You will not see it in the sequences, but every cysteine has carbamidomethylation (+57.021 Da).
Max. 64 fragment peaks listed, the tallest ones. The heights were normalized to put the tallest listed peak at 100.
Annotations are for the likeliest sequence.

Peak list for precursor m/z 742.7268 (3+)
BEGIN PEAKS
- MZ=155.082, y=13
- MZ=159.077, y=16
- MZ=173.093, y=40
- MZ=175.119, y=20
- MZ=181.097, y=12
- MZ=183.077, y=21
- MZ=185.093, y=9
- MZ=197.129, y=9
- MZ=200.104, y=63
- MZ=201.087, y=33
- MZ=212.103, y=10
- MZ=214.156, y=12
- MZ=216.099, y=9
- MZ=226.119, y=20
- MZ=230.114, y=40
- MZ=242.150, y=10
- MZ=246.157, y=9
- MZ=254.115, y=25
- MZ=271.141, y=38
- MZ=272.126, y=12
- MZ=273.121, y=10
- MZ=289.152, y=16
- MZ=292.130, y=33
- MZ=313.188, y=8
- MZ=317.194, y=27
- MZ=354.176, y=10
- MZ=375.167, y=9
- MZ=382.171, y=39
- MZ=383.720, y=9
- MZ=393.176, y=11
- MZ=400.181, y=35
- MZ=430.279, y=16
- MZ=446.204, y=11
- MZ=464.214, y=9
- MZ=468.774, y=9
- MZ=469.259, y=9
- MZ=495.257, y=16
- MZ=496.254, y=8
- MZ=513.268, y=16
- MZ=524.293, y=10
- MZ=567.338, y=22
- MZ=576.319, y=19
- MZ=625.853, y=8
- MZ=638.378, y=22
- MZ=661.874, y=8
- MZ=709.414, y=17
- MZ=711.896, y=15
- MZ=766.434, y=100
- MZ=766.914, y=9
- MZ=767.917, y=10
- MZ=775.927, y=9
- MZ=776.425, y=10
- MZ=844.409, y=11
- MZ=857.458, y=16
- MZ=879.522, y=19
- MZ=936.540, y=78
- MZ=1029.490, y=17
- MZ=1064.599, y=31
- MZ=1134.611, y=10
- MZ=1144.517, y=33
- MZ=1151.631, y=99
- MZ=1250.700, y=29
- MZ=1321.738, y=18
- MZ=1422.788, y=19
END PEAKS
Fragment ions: 173.093 a2, 175.119 y1, 183.077 b2-H2O, 200.104 int(AQ), 201.087 b2, 212.103 int(QT-H2O), 214.156 int(QI-CO), 216.099 int(SQ), 230.114 int(QT), 242.150 int(QI), 246.157 y2, 254.115 b3-H2O, 271.141 int(AAQ), 272.126 b3, 273.121 int(SQG), 292.130 int(YQ), 313.188 int(AQI), 317.194 y3, 375.167 int(YQT-H2O), 382.171 b4-H2O, 383.720 y8++, 393.176 int(YQT), 400.181 b4, 430.279 y4, 464.214 int(YQTA), 468.774 y10++, 495.257 b5-H2O, 513.268 b5, 524.293 y11-NH3++, 567.338 y5, 576.319 y12++, 625.853 y13++, 638.378 y6, 709.414 y7, 711.896 y15++, 766.434 y8, 766.914 y16-H2O++, 775.927 y16++, 776.425 y16++ isotope, 857.458 y17++, 879.522 y9, 936.540 y10, 1064.599 y11, 1134.611 y12-NH3, 1151.631 y12, 1250.700 y13, 1321.738 y14, 1422.788 y15
Peptide: EAAQIYQTAVSQGIGAAHIAAR
Match probability: 99%
Modified residues: none
Mass error: +1.5 ppm
Bond coverage: 20 of 21
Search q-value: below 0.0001
Observed mass: 2225.159 Da
Order not shown by the fragments: E1-A2

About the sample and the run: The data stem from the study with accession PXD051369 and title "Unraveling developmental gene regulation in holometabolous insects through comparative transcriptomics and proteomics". The biological material was derived from Bombyx mori. Sample conditions: material: whole animal; time: pupa, day 3 post-pupation; stage: pupa. The peptides come from proteins digested with trypsin. These are HCD spectra acquired on Orbitrap Exploris 480.